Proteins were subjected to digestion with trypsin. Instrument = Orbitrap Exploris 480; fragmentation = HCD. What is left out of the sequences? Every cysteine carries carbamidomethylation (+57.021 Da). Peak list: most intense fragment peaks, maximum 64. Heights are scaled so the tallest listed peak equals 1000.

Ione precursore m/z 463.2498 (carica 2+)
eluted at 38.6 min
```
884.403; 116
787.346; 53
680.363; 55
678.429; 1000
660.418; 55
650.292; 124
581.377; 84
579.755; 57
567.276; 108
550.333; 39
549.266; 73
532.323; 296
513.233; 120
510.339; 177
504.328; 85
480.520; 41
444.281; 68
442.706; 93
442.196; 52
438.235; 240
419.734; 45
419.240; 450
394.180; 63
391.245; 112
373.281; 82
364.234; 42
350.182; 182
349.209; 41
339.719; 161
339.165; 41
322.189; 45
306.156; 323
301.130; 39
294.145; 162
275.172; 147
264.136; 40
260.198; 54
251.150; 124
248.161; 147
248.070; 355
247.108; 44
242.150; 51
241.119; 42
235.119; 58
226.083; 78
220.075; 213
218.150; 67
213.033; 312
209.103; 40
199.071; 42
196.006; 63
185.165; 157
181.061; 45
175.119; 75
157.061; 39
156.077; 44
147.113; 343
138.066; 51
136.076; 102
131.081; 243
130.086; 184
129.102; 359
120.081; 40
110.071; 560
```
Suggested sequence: SCPAHLLK
Estimated confidence: almost certain
Other contenders: nothing close
Modifications: only the fixed ones | Formula: C40H68N12O11S | Mass error: -0.1 ppm | Share of listed intensity explained: 54% | Bonds covered: 7 of 7 | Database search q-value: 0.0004 | Neutral mass: 924.485 Da | Termini: one end was not made by the enzyme | Residues whose order the peaks leave open: none
Ions assigned: y6 (678.429), imm. H (110.071), internal-PAHL (419.240), y1-H2O (129.102), b2 (248.070), y1 (147.113), internal-PAH (306.156), internal-PAHLL (532.323), a2 (220.075), y1-NH3 (130.086), y4 (510.339), y6²⁺ (339.719), y5 (581.377), y3 (373.281), y2 (260.198), internal-AHL (322.189), y7²⁺ (419.734), internal-HLL (364.234)